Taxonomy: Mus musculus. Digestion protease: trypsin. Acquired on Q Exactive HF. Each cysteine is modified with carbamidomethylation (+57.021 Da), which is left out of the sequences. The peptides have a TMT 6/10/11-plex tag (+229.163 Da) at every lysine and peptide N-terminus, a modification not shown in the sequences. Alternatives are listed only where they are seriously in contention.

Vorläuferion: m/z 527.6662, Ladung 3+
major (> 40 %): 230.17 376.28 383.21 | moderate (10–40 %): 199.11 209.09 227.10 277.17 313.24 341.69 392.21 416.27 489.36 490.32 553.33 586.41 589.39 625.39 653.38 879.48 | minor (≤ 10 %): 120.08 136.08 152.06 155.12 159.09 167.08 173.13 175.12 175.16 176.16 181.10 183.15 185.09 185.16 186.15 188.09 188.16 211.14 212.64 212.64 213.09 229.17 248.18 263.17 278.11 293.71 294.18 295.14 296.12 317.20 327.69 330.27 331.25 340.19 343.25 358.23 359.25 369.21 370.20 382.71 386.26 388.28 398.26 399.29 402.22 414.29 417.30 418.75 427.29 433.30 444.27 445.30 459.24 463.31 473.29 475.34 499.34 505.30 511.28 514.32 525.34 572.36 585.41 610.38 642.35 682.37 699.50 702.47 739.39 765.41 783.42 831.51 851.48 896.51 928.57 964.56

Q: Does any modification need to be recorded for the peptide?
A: None.

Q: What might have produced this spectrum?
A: SVHETVLPIK
Assignment confidence: 99%

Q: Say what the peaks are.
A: 230.17 -> whole tag | 376.28 -> y1+ | 383.21 -> b5-H2O++ | 586.41 -> y3+ | 416.27 -> b2+ | 341.69 -> b4++ | 277.17 -> b3++ | 392.21 -> b5++ | 553.33 -> b3+ | 489.36 -> y2+ | 317.20 -> b1+ | 783.42 -> b5+ | 388.28 -> a2+ | 699.50 -> y4+ | 293.71 -> y3++ | 765.41 -> b5-H2O+ | 525.34 -> a3+ | 682.37 -> b4+ | 398.26 -> b2-H2O+ | 359.25 -> y1-NH3+

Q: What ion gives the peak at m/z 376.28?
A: The annotation at m/z 376.28 is y1+, which stands for the last residue (K), charge 1+.

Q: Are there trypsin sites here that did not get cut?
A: None present.

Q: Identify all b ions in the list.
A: b1, b2, b3, b4 and b5.

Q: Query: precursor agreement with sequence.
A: The theoretical value, m/z 527.6641, yields a relative error of +4.1 ppm.